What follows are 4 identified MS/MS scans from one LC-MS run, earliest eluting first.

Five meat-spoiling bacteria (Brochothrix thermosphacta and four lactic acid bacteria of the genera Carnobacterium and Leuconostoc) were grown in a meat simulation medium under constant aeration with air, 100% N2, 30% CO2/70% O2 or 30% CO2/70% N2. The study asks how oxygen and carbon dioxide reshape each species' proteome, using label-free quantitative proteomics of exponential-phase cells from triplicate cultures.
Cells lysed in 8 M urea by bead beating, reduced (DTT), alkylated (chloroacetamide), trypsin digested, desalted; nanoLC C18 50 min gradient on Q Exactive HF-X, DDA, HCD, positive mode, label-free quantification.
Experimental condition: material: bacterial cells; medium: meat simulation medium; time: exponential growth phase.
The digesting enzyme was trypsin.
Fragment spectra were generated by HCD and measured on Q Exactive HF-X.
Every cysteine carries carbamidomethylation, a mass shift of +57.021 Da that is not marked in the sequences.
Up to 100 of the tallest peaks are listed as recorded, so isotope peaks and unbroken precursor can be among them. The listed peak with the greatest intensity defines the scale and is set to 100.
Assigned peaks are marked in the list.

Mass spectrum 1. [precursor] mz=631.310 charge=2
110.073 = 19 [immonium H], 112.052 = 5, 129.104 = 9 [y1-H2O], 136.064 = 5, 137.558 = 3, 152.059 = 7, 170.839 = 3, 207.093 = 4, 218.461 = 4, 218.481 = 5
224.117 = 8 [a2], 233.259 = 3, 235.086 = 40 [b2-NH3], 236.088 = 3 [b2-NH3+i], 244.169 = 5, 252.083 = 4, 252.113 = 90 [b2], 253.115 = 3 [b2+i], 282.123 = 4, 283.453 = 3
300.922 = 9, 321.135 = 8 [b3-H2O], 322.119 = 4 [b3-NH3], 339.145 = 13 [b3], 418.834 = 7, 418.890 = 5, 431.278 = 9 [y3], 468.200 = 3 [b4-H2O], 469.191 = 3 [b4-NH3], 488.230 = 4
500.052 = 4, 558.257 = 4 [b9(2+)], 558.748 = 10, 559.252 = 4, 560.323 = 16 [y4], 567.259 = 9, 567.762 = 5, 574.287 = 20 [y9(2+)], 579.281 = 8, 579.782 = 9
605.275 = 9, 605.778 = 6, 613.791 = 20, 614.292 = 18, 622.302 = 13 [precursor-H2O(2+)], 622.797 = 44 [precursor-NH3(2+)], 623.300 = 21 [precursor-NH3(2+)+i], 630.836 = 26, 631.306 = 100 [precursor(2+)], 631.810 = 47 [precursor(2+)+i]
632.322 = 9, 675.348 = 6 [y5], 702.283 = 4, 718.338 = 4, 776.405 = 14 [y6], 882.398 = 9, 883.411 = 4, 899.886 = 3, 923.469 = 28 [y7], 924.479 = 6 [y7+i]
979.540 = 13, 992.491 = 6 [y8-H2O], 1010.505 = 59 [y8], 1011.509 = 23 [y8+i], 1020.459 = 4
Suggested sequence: NHSFTDEQRK
Confidence: very strong

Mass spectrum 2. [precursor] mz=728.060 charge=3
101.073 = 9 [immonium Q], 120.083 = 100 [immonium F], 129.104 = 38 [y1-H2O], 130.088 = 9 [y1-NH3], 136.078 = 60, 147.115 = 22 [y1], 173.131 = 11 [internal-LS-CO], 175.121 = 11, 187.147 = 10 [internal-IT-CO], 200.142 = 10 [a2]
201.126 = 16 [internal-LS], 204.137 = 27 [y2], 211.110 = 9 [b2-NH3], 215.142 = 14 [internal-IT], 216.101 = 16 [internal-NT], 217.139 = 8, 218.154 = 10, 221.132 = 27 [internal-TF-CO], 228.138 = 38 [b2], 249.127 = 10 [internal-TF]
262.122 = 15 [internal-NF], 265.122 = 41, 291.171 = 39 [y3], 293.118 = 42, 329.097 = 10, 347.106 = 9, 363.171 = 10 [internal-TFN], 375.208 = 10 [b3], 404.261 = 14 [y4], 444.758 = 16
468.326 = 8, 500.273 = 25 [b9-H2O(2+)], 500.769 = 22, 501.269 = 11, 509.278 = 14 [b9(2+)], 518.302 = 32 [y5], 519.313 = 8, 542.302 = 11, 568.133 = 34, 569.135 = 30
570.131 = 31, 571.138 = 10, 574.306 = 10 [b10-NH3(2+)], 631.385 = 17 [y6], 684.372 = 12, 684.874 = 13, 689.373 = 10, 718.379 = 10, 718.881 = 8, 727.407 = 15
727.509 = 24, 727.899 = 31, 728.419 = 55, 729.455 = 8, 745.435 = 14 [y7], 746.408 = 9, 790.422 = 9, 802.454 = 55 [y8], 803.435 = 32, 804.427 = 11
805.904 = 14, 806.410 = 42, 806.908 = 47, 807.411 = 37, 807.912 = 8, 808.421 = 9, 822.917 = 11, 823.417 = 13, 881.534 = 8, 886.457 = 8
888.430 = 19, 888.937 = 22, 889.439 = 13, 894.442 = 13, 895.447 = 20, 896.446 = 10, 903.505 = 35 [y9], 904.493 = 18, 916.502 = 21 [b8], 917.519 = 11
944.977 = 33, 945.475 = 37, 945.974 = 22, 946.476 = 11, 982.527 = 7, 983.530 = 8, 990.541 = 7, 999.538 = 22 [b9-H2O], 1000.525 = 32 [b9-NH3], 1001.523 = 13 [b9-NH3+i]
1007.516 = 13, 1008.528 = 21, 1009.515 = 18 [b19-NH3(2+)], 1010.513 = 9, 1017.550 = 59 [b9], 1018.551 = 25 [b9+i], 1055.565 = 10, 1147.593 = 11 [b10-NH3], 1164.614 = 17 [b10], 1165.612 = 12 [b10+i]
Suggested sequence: LNFKQDGITFNTGNINLSGK at M+1
Confidence: very strong

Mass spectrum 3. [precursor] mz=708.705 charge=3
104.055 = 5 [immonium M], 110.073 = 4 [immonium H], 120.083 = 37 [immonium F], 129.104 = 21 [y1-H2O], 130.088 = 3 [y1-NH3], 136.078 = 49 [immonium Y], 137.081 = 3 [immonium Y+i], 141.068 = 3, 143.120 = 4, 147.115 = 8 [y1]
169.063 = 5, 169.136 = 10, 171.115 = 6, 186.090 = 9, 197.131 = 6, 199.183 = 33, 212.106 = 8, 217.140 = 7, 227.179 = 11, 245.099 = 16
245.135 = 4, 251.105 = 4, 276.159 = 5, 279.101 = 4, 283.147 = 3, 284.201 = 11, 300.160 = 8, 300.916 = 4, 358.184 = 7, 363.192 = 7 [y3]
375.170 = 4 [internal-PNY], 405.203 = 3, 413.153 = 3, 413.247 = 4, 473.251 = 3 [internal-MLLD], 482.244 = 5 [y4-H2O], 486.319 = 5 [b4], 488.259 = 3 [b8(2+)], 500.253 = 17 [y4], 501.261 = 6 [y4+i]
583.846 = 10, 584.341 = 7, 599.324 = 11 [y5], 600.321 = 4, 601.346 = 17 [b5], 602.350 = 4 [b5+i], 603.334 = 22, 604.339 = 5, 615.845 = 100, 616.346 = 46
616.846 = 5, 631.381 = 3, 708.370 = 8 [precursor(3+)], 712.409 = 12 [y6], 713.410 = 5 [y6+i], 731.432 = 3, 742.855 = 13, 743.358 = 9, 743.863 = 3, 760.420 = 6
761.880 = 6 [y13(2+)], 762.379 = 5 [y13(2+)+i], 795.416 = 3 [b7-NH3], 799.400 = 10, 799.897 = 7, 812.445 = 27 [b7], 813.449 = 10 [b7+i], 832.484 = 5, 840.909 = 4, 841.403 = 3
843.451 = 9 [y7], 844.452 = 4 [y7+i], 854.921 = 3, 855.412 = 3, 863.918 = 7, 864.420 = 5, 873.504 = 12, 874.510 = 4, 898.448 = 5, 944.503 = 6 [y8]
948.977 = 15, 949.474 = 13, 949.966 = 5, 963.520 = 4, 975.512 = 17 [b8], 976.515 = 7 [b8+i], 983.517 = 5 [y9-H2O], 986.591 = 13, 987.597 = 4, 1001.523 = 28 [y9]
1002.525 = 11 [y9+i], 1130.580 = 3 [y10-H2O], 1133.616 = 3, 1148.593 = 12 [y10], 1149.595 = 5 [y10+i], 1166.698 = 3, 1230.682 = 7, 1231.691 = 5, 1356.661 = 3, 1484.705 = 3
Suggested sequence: KMLLDPNYFGTMLVHTDK at M+1
Confidence: very strong

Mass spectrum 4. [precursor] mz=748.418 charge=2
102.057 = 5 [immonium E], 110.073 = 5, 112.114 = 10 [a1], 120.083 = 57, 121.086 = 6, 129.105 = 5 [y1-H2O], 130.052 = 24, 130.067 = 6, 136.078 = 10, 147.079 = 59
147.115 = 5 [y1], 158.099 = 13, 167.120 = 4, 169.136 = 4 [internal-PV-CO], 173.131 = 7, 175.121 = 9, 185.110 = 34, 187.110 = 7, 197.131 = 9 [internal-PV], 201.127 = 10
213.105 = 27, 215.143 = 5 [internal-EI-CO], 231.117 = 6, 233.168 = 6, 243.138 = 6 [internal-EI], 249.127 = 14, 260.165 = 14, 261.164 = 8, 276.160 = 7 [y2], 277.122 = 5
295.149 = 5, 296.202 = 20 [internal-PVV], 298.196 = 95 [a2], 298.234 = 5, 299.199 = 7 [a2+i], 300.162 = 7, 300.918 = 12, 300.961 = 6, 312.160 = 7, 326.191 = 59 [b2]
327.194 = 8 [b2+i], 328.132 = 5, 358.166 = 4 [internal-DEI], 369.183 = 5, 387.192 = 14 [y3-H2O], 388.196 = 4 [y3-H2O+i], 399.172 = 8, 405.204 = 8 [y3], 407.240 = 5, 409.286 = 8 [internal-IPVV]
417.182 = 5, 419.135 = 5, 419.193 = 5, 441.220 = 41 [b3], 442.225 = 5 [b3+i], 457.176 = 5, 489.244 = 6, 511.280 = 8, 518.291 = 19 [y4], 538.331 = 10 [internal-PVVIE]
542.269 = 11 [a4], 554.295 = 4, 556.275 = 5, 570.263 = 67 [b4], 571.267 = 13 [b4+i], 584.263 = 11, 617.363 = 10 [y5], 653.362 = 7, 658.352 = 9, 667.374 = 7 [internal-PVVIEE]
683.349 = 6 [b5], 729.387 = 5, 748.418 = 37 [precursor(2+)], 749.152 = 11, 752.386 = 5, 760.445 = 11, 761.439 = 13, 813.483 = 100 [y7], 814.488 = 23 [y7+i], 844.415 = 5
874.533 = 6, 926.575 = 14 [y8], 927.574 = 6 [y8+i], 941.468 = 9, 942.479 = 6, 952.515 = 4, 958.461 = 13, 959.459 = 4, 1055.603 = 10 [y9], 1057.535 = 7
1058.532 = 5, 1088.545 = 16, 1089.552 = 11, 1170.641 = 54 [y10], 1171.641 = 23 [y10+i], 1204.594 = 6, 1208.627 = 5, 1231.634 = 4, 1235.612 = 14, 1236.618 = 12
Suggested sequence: (+26.02)-IWDEIPVVIEEK
Confidence: strong